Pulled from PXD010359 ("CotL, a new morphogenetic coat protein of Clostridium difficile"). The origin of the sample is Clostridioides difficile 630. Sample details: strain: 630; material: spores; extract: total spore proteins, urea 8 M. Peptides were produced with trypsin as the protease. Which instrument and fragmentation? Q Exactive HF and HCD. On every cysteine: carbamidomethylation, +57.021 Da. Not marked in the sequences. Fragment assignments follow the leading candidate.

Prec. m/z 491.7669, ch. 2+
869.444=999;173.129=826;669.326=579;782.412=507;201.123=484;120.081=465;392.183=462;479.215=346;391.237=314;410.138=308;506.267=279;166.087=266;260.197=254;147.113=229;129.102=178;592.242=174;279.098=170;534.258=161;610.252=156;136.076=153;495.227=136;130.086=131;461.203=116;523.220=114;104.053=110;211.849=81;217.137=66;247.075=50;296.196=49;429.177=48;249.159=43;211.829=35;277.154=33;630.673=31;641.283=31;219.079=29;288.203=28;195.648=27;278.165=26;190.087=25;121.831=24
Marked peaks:
- 147.113: y1
- 260.197: y2
- 391.237: y3
- 506.267: y4
- 669.326: y5
- 782.412: y6
- 869.444: y7
- 201.123: b2
- 129.102: y1-H2O
- 130.086: y1-NH3
- 296.196: b3-H2O
- 173.129: a2
- 219.079: DM-CO internal
- 247.075: DM internal
- 249.159: IY-CO internal
- 277.154: IY internal
- 279.098: YD internal
- 392.183: IYD internal
- 410.138: YDM internal
- 479.215: SIYD internal
- 523.220: IYDM internal
- 104.053: imm M
- 136.076: imm Y
Assignment: ISIYDMIK (99%)
Elemental formula: C45H75N9O13S
Intensity explained: 78%
Bond coverage: 7 of 7
Protein match: ATLF-like domain-containing protein (CD630_15970, Q186F3)
Residues: 69-76
Observed mass: 981.519 Da
Stretches of unproven order: none